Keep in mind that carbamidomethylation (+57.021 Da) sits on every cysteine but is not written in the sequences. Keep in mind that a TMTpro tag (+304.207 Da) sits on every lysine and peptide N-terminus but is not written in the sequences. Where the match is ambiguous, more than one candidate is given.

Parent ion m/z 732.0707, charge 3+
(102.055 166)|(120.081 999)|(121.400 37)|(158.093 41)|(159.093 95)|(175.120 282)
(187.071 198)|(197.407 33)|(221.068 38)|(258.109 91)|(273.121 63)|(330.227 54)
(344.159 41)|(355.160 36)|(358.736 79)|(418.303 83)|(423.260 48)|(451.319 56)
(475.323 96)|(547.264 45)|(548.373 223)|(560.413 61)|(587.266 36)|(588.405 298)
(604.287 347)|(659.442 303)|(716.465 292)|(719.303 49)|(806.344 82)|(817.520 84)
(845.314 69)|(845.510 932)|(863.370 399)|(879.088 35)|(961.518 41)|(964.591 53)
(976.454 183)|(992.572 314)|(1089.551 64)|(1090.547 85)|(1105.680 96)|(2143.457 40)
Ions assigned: 175.12: y1 | 547.26: y4 | 604.29: y5 | 719.30: y6 | 806.34: y7 | 863.37: y8 | 976.45: y9 | 1089.55: y10 | 418.30: b1 | 475.32: b2 | 588.41: b3 | 659.44: b4 | 716.47: b5 | 845.51: b6 | 992.57: b7 | 1105.68: b8 | 158.09: y1-NH3 | 273.12: y2-NH3 | 344.16: y3-NH3 | 587.27: y5-NH3 | 560.41: a3 | 817.52: a6 | 187.07: int. GE | 258.11: int. AGE | 102.06: immonium E | 120.08: immonium F | 159.09: immonium W | 1090.55: y10 isotope
Shortlist:
1. LGLAGEFLLLGSDGWADR: 99%
Elemental formula: C94[13C]7H157N23[15N]2O29
Precursor mass error: +6.7 ppm
Bond coverage: 15 of 17
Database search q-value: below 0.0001
Source protein: Metabotropic glutamate receptor 5 (Grm5, Q3UVX5)
Position in protein: 292-309
Species: Mus musculus
Observed mass: 2193.190 Da
Order not shown by the fragments: W15-D17

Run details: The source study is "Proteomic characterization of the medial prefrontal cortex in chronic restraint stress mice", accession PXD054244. Organism: Mus musculus. Sample conditions: material: medial prefrontal cortex. Proteolytic enzyme: trypsin. These spectra were measured on Orbitrap Fusion Lumos.